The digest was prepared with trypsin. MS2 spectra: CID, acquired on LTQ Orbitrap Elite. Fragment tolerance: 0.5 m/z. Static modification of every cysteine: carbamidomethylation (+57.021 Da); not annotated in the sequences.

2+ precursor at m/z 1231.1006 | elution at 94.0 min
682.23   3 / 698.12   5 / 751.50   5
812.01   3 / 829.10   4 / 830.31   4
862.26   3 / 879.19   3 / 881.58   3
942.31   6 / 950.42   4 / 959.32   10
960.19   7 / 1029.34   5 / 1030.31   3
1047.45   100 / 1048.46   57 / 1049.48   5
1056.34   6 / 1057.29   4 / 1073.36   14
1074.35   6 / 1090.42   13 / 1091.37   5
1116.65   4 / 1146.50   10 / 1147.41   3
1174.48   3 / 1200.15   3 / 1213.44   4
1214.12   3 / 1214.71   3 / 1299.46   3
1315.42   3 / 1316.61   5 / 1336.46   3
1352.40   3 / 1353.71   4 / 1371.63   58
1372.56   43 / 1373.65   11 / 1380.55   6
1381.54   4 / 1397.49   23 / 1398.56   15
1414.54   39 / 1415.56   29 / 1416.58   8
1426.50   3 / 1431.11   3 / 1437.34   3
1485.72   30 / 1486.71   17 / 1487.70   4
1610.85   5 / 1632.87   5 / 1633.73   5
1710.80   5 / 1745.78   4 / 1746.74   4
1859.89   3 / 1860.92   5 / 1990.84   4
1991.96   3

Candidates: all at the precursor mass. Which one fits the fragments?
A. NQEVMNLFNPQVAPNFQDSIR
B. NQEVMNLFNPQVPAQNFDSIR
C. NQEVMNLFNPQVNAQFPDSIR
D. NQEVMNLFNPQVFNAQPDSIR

The answer is B, NQEVMNLFNPQVPAQNFDSIR.

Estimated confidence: 99%
Identified fragments: 862.26 y7-NH3 | 950.42 y8 | 959.32 b8-NH3 | 960.19 b8-NH3 isotope | 1047.45 y9 | 1048.46 y9 isotope | 1073.36 b9-NH3 | 1074.35 b9-NH3 isotope | 1090.42 b9 | 1091.37 b9 isotope | 1146.50 y10 | 1147.41 y10 isotope | 1315.42 b11 | 1353.71 y12-H2O | 1371.63 y12 | 1372.56 y12 isotope | 1397.49 b12-NH3 | 1398.56 b12-NH3 isotope | 1414.54 b12 | 1415.56 b12 isotope | 1485.72 y13 | 1486.71 y13 isotope | 1632.87 y14 | 1633.73 y14 isotope | 1710.80 b15 | 1745.78 y15 | 1746.74 y15 isotope | 1859.89 y16 | 1990.84 y17 | 1991.96 y17 isotope